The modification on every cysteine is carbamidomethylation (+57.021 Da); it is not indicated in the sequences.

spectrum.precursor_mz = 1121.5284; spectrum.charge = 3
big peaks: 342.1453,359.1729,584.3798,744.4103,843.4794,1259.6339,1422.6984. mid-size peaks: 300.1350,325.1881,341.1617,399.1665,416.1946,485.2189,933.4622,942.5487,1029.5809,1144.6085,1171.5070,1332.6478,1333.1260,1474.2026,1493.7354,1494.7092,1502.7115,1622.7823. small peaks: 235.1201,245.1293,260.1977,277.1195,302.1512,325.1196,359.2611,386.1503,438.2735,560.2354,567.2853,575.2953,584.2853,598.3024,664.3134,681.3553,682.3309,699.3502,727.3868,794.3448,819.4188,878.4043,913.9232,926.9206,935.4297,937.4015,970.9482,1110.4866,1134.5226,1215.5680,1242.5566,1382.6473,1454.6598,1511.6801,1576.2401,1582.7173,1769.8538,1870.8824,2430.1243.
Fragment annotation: y2 +IK at 260.1977, y5 +PQV at 584.3798, y6 +C at 744.4103, y7 +V at 843.4794, y8 +V at 942.5487, y9 +S at 1029.5809, y10 +D at 1144.6085, y11 +D at 1259.6339, y12 +Y at 1422.6984, y13 +A at 1493.7354, y14 +E at 1622.7823, y15 +F at 1769.8538, y16 +T at 1870.8824, y21 at 2430.1243, y21++ at 1215.5680, y26++ at 1474.2026, y27++ +G at 1502.7115, y28++ +F at 1576.2401, b3 +NPF at 359.1729, b4 +G at 416.1946, b7 +PSV at 699.3502, b9 +PH at 933.4622, b13++ at 682.3309, b17++ at 935.4297, b18++ +A at 970.9482, y6-NH3 at 727.3868, b3-H2O at 341.1617, b3-NH3 at 342.1453, b4-NH3 at 399.1665, b17-NH3++ at 926.9206, internal PH at 235.1201, internal PF at 245.1293, internal FE at 277.1195, internal PFG at 302.1512, internal PQV at 325.1881, internal CPQ at 386.1503, internal PQVI at 438.2735, internal VCPQ at 485.2189, internal PGFEE at 560.2354
Best hit: NPFGPSVPHPGFEETFEAYDDSVVCPQVIK
Estimated probability: 99%
Formula: C153H220N36O48S
Monoisotopic mass: 3361.5601 Da
Backbone bonds with an ion: 19 of 29
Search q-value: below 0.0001
Source protein: Carboxylic ester hydrolase (A0A8R2AJI1)
Position in protein: 56-85
Organism: Bombyx mori

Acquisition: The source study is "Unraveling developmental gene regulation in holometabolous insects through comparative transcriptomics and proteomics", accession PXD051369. The analysed material came from Bombyx mori. Proteins were proteolysed with trypsin. The instrument in this experiment was Orbitrap Exploris 480; ions were fragmented by HCD.